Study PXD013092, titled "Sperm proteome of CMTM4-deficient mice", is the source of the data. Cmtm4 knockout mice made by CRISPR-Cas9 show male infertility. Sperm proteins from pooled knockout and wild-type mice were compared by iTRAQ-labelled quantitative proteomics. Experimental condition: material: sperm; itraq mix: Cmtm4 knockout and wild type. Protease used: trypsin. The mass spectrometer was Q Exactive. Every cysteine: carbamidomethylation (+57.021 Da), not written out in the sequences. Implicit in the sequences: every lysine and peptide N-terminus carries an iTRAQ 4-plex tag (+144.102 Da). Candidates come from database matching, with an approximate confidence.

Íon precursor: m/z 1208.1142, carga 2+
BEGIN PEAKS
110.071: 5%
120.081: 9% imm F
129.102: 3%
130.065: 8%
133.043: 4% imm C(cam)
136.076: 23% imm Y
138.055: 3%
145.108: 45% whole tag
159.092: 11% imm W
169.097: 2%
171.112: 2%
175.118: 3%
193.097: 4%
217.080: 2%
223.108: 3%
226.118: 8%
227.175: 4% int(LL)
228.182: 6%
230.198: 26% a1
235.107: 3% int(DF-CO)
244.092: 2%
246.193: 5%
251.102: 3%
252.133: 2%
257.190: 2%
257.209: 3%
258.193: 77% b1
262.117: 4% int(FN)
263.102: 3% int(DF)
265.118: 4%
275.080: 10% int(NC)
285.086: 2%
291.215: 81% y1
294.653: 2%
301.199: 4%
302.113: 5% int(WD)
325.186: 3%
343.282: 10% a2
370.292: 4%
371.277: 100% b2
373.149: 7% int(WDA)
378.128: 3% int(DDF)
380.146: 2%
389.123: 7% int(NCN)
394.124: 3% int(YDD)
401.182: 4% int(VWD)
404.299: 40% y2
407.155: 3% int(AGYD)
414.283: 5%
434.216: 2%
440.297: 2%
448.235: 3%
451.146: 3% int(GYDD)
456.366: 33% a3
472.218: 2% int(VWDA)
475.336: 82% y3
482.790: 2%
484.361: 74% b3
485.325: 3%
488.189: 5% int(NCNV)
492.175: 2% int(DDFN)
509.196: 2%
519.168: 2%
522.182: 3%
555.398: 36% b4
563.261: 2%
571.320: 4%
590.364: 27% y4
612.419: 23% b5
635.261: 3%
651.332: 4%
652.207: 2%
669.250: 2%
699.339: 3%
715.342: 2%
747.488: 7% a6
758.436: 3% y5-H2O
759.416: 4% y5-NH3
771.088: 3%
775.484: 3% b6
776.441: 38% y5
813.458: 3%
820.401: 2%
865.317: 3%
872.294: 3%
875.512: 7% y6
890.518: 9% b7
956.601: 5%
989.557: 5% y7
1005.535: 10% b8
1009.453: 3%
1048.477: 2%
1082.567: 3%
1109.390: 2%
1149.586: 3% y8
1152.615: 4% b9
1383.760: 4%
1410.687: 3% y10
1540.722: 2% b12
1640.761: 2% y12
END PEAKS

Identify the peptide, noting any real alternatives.
LLLAGYDDFNCNVWDALK
Confidence in the match: 0.99
Lower-ranked matches: none

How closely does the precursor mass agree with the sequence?
Computed m/z 1208.1165, giving -1.9 ppm error.

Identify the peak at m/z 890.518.
The peak at m/z 890.518 comes from b7, that is, the first 7 residues (LLLAGYD), charge 1+.

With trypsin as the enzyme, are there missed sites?
It has none.

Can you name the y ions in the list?
y1, y2, y3, y4, y5, y6, y7, y8, y10 and y12.